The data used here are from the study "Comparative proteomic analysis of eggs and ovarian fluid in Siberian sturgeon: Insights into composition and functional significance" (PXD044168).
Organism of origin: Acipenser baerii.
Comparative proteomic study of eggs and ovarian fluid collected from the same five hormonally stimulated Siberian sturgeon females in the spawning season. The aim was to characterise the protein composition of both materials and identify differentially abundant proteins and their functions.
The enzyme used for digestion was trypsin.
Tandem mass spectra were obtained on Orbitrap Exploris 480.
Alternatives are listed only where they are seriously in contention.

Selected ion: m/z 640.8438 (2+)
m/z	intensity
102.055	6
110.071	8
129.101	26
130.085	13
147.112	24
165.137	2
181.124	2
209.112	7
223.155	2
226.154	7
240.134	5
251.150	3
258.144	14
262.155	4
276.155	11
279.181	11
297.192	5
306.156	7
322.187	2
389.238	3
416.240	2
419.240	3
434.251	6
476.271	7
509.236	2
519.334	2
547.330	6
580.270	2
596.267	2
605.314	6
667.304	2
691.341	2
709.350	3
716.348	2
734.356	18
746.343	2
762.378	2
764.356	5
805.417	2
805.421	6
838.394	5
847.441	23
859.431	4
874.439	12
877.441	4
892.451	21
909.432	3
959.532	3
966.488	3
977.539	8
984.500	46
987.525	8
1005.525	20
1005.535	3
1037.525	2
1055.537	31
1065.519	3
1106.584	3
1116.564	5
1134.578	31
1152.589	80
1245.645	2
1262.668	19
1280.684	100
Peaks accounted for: 147.112 -> y1 +K, 276.155 -> y2 +E, 389.238 -> y3 +L, 476.271 -> y4 +S, 605.314 -> y5 +E, 734.356 -> y6 +E, 847.441 -> y7 +I, 984.500 -> y8 +H, 1055.537 -> y9 +A, 1152.589 -> y10 +P, 226.154 -> b2 +KP, 297.192 -> b3 +A, 434.251 -> b4 +H, 547.330 -> b5 +I, 805.421 -> b7 +EE, 892.451 -> b8 +S, 1005.535 -> b9 +L, 1134.578 -> b10 +E, 129.101 -> y1-H2O, 130.085 -> y1-NH3, 258.144 -> y2-H2O, 716.348 -> y6-H2O, 966.488 -> y8-H2O, 1037.525 -> y9-H2O, 279.181 -> b3-H2O, 416.240 -> b4-H2O, 874.439 -> b8-H2O, 987.525 -> b9-H2O, 1116.564 -> b10-H2O, 977.539 -> a9, 1106.584 -> a10, 1280.684 -> p, 223.155 -> internal HI-CO, 251.150 -> internal HI, 306.156 -> internal PAH, 322.187 -> internal AHI, 419.240 -> internal PAHI, 509.236 -> internal HIEE, 102.055 -> Imm-E, 110.071 -> Imm-H
First choice: KPAHIEESLEK
ID confidence: 0.99
Modified residues: none
Monoisotopic mass: 1279.6772 Da
Mass error: -3.3 ppm
Share of listed intensity explained: 85%
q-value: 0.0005
Measured neutral mass: 1279.673 Da
Specificity: one end was not made by the enzyme